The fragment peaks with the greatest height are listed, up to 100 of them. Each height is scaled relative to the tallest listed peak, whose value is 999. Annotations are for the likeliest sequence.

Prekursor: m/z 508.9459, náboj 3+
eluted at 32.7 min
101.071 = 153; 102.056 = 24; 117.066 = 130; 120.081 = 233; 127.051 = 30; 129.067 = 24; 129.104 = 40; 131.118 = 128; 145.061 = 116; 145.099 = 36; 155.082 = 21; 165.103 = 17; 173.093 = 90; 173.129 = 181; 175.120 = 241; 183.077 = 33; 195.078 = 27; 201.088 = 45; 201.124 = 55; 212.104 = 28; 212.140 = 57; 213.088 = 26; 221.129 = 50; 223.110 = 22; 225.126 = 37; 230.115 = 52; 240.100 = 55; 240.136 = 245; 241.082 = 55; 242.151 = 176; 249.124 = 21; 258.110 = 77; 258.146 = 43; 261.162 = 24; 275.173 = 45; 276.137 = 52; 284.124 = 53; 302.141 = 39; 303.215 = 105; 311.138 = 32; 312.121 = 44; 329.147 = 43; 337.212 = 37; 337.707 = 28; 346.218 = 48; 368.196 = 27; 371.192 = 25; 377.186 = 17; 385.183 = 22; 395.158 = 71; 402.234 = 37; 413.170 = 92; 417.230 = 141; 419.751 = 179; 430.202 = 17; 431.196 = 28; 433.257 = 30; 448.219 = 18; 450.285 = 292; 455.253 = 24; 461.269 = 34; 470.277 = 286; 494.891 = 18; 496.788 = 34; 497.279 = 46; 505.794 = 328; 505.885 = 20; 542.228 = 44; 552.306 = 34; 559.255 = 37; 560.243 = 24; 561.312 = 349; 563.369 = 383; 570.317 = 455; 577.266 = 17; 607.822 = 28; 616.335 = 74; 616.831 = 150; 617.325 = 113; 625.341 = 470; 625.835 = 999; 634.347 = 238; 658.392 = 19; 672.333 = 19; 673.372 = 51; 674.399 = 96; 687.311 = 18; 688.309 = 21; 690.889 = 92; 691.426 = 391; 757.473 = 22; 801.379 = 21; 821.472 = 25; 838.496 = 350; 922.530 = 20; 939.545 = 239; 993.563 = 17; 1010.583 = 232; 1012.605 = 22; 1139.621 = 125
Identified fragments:
y1 +R 175.120
y2 +K 303.215
y3 +F 450.285
y4 +L 563.369
y5 +Q 691.426
y5++ 346.218
y6 +F 838.496
y6++ 419.751
y7 +T 939.545
y7++ 470.277
y8 +A 1010.583
y8++ 505.794
y9 +E 1139.621
y9++ 570.317
y10++ +Q 634.347
y11++ +L 690.889
b2 +GS 145.061
b3 +L 258.146
y3-NH3 433.257
y5-NH3 674.399
y5-NH3++ 337.707
y6-NH3 821.472
y7-H2O++ 461.269
y8-NH3 993.563
y8-H2O++ 496.788
y8-NH3++ 497.279
y9-H2O++ 561.312
y10-H2O++ 625.341
y10-NH3++ 625.835
b2-H2O 127.051
b3-H2O 240.136
b4-H2O 368.196
a2 117.066
internal-AT-CO 145.099
internal-AT-H2O 155.082
internal-AT 173.093
internal-SL-CO 173.129
internal-EA-H2O 183.077
internal-EA 201.088
internal-SL 201.124
internal-TF-CO 221.129
internal-QE-CO 230.115
internal-QE-H2O 240.100
internal-LQ 242.151
internal-TF 249.124
internal-QE 258.110
internal-LF 261.162
internal-FQ 276.137
internal-QEA-H2O 311.138
internal-QEA 329.147
internal-LQE 371.192
internal-TFQ 377.186
internal-ATFQ 448.219
immonium Q 101.071
immonium E 102.056
immonium F 120.081
Putative IDs:
  GSLQEATFQLFKR - 0.99
Molecular formula: C69H109N19O20 | Mass error: +4.1 ppm | Matched intensity: 81% | Neutral mass: 1523.816 Da | Stretches of unproven order: G1-S2

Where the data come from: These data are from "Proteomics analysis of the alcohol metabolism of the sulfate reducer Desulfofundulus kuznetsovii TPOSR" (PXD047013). In terms of species, the sample is from Desulfofundulus sp. TPOSR. The sample: strain: TPOSR (DSM 110707); genome: GCF_011393055.1; material: cells; treatment: lactate (20 mM) as electron donor; time: mid-exponential phase. The protease here was trypsin. These are HCD spectra acquired on Orbitrap Exploris 480.